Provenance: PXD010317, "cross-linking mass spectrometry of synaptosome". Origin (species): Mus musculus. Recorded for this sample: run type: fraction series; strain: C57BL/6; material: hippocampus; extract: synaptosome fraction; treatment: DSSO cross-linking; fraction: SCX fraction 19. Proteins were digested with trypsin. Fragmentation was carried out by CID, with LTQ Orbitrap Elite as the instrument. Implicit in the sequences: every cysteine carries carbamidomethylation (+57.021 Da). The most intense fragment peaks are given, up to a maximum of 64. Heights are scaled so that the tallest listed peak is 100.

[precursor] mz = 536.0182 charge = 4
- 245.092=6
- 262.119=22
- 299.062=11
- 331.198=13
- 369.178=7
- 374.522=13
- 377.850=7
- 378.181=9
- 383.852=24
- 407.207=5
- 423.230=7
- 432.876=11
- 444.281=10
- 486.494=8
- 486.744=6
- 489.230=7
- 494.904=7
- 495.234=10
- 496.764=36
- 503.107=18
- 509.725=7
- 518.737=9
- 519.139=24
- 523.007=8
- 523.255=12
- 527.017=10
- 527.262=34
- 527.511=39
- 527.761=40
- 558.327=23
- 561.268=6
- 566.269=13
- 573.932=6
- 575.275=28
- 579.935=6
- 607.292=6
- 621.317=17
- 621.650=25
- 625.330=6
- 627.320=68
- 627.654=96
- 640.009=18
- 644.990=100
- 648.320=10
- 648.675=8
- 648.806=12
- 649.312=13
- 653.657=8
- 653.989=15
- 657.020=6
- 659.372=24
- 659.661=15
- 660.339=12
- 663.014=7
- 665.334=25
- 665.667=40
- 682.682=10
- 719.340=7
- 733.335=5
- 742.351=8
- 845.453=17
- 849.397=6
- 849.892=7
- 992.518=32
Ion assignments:
331.198 → y3
444.281 → y4
558.327 → y5
659.372 → y6
845.453 → y7
423.230 → y7++
992.518 → y8
496.764 → y8++
627.320 → y17+++
665.334 → y18+++
262.119 → b2
518.737 → b10++
575.275 → b11++
383.852 → b11+++
648.806 → b12++
432.876 → b12+++
494.904 → b13+++
849.397 → b15++
245.092 → b2-NH3
509.725 → b10-H2O++
566.269 → b11-H2O++
733.335 → b13-NH3++
495.234 → b13+++ isotope
627.654 → y17+++ isotope
649.312 → b12++ isotope
665.667 → y18+++ isotope
849.892 → b15++ isotope
Sequence: FNGGGHIN(+0.98)HTIFWTNLSPK
Assignment confidence: 75%
Next best: FN(+0.98)GGGHINHTIFWTNLSPK, probability 10%
Protein: Superoxide dismutase [Mn], mitochondrial (Sod2, P09671)
Residues: 90-108
Taxon: Mus musculus